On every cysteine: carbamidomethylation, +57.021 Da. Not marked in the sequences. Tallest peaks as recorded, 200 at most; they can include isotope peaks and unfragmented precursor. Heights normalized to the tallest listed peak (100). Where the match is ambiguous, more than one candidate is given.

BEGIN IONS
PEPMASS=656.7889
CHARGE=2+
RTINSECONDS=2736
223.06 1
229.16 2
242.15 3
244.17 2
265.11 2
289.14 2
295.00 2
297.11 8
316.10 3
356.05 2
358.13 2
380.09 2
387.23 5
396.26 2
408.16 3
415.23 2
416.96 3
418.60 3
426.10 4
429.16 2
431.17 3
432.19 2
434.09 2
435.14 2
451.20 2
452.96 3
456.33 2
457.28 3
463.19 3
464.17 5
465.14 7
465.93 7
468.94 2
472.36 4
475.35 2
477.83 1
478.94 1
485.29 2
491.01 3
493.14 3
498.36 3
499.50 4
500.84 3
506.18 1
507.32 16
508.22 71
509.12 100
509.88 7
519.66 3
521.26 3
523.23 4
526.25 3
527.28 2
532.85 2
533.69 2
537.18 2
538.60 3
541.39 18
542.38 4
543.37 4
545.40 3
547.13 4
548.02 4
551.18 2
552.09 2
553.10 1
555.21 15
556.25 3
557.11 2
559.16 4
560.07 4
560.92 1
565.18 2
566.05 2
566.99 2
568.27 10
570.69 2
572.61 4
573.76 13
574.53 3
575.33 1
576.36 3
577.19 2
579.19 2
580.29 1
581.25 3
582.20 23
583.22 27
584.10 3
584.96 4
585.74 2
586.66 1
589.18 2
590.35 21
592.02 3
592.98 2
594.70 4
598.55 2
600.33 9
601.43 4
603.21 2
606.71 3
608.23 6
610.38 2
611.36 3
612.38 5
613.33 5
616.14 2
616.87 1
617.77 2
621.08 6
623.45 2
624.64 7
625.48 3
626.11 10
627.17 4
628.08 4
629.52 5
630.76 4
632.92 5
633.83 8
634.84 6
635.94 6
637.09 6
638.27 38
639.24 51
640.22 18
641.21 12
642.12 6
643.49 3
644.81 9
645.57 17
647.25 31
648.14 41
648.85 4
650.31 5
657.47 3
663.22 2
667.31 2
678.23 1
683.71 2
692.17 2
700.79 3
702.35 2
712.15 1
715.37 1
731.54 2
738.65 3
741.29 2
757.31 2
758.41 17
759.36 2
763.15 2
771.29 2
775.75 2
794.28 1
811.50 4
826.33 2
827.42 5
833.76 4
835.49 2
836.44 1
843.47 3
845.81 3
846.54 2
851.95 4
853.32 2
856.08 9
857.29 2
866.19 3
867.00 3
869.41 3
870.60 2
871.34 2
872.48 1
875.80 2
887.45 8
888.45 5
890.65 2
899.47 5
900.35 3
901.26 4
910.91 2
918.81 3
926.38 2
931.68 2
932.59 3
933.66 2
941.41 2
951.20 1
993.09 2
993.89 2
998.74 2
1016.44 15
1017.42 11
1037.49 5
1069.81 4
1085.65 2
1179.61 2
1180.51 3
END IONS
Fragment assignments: 297.11 -> y2, 426.10 -> y3, 555.21 -> y4, 926.38 -> y8, 387.23 -> b3, 758.41 -> b7, 887.45 -> b8, 1016.44 -> b9, 1179.61 -> b10, 869.41 -> b8-H2O, 648.14 -> precursor-H2O²⁺, 556.25 -> y4+i, 759.36 -> b7+i, 870.60 -> b8-H2O+i, 888.45 -> b8+i, 1017.42 -> b9+i
Likeliest peptide: VWTSGQVEEYD (prob. 45%); or another sequence or form (prob. 55%)
Observed mass: 1311.563 Da

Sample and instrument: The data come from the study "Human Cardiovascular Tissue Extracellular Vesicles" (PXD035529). Sample conditions: organism: Homo sapiens; material: aortic valve tissue extracellular vesicles. Protein cleavage by trypsin. Precursors were fragmented using CID; instrument: Orbitrap Fusion Lumos. MS2 resolution: low (0.5 m/z tolerance).